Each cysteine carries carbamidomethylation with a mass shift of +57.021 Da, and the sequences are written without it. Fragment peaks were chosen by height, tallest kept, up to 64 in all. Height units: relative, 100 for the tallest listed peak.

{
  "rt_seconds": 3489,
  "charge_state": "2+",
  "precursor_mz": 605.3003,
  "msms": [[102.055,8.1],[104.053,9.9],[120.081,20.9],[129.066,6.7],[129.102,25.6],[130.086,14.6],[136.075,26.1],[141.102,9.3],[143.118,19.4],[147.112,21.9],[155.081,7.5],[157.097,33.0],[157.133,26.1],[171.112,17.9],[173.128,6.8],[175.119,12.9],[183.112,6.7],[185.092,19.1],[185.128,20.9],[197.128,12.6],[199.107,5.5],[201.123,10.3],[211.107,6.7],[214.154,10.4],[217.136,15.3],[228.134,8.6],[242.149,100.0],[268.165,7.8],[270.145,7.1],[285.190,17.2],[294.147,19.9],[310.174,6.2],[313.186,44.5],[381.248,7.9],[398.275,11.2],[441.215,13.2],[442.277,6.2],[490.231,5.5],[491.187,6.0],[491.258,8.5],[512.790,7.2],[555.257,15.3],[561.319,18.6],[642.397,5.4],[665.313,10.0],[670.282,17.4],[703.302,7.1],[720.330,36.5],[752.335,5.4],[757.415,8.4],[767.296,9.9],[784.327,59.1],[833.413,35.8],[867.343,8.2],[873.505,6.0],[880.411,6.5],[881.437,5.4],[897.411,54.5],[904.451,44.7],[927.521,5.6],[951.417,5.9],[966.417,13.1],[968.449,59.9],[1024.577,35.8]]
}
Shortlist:
#1 AGIALNDNFM[+15.9949]K	very strong
Modifications: oxidation on M10; Formula: C52H84N14O17S; Precursor error: +0.1 ppm; Explained intensity: 67%; Taxon: Marchantia polymorpha; Measured neutral mass: 1208.586 Da; Order taken from the database: A1-G2
Ions assigned: 147.112 = y1 | 294.147 = y2 | 441.215 = y3 | 555.257 = y4 | 670.282 = y5 | 784.327 = y6 | 897.411 = y7 | 968.449 = y8 | 129.066 = b2 | 242.149 = b3 | 313.186 = b4 | 129.102 = y1-H2O | 130.086 = y1-NH3 | 491.258 = y4-CH4SO | 720.330 = y6-CH4SO | 767.296 = y6-NH3 | 833.413 = y7-CH4SO | 904.451 = y8-CH4SO | 951.417 = y8-NH3 | 214.154 = a3 | 285.190 = a4 | 143.118 = GI-CO internal | 157.133 = IA-CO internal | 171.112 = GI internal | 185.128 = IA internal | 228.134 = LN internal | 491.187 = NDNF internal | 104.053 = Imm-M | 120.081 = Imm-F
Further peaks fit a co-eluting peptide: SPPGIDTVPAVR, charge 2, m/z 604.83; its peaks: 175.119 = y1 | 185.092 = b2 | 442.277 = y4 | 757.415 = y7 | 927.521 = y9 | 1024.577 = y10

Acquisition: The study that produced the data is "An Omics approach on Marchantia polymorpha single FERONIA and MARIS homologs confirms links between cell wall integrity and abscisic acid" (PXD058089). The analysed material came from Marchantia polymorpha. Experimental condition: run type: fraction series; material: thallus with rhizoids; pooled conditions: Tak-1, Tak-2, Mpfer-1, Mpmri-1; extract: strong cation exchange fractionation; fraction: SCX fraction 5. Digestion enzyme: trypsin. MS instrument: Q Exactive Plus | fragmentation: HCD.